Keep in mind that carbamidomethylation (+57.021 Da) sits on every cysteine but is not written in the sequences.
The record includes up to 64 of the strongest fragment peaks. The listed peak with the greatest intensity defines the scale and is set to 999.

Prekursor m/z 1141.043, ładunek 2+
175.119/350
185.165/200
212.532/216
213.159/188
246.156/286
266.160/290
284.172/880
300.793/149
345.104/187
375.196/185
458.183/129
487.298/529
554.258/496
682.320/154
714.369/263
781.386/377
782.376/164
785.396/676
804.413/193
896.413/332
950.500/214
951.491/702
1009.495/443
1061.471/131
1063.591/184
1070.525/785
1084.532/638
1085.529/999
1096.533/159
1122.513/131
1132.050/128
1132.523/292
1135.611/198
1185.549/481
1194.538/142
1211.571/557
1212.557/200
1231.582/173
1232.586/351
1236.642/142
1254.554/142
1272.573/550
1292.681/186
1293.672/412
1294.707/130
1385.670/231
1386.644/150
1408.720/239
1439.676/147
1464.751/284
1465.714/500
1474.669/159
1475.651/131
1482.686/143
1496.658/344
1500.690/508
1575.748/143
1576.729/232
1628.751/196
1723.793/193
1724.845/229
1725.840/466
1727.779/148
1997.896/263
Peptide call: KYFDQVDISN(+0.98)GLDWSLDHK - 99%
Molecular formula: C103H149N25O34
Calculated mass: 2280.0699 Da
Backbone bonds with an ion: 9 of 18
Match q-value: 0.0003
Source protein: Regucalcin (Rgn, Q03336)
Position in protein: 145-163
Observed mass: 2280.071 Da
Order not fixed by the main ion series: K1-D4, G11-D13, W14-D17, H18-K19
Peak identities:
175.119/350 none
185.165/200 none
212.532/216 none
213.159/188 none
246.156/286 none
266.160/290 y2-H2O
284.172/880 y2
300.793/149 none
345.104/187 none
375.196/185 none
458.183/129 none
487.298/529 none
554.258/496 b4
682.320/154 b5
714.369/263 none
781.386/377 b6
782.376/164 none
785.396/676 y6
804.413/193 none
896.413/332 b7
950.500/214 none
951.491/702 none
1009.495/443 b8
1061.471/131 none
1063.591/184 none
1070.525/785 y9
1084.532/638 none
1085.529/999 none
1096.533/159 b9
1122.513/131 none
1132.050/128 parent-H2O++
1132.523/292 parent-NH3++
1135.611/198 none
1185.549/481 y10
1194.538/142 b10-NH3
1211.571/557 b10
1212.557/200 none
1231.582/173 none
1232.586/351 none
1236.642/142 none
1254.554/142 y11-H2O
1272.573/550 y11
1292.681/186 none
1293.672/412 none
1294.707/130 none
1385.670/231 y12
1386.644/150 none
1408.720/239 none
1439.676/147 none
1464.751/284 none
1465.714/500 none
1474.669/159 none
1475.651/131 none
1482.686/143 y13-H2O
1496.658/344 none
1500.690/508 y13
1575.748/143 none
1576.729/232 none
1628.751/196 none
1723.793/193 none
1724.845/229 none
1725.840/466 none
1727.779/148 none
1997.896/263 b17

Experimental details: Sample: Rattus norvegicus. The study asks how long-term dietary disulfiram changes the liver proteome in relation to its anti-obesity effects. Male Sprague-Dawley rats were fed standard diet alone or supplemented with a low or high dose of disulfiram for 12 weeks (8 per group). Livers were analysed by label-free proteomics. Conditions of this sample: strain: Sprague-Dawley; material: liver; treatment: disulfiram; dose: 100 mg/kg body weight; medium: standard diet; time: 12 weeks. The enzyme used for digestion was trypsin. Setup: Q Exactive, HCD.